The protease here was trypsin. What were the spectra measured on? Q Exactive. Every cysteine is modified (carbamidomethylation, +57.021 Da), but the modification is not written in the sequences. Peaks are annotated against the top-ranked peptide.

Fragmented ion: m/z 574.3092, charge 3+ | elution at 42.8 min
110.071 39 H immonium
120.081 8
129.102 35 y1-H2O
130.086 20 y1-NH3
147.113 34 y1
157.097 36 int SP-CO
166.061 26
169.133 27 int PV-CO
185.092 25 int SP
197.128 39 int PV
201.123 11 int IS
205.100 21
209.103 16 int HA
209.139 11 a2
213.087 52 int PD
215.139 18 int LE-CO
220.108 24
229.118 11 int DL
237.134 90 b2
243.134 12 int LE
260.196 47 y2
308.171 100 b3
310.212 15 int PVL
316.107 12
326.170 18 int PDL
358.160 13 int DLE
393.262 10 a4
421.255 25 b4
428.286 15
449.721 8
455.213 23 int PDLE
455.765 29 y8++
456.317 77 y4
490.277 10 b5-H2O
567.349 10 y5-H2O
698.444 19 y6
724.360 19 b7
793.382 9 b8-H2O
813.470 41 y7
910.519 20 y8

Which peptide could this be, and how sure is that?
- VHAISTDSPDLEPVLK	0.99

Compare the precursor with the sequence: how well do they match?
Calc. m/z 574.3087, error +0.8 ppm.

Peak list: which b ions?
b2, b3, b4 and b7.

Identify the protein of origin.
Kininogen-1 (Kng1, O08677), residues 145 to 160.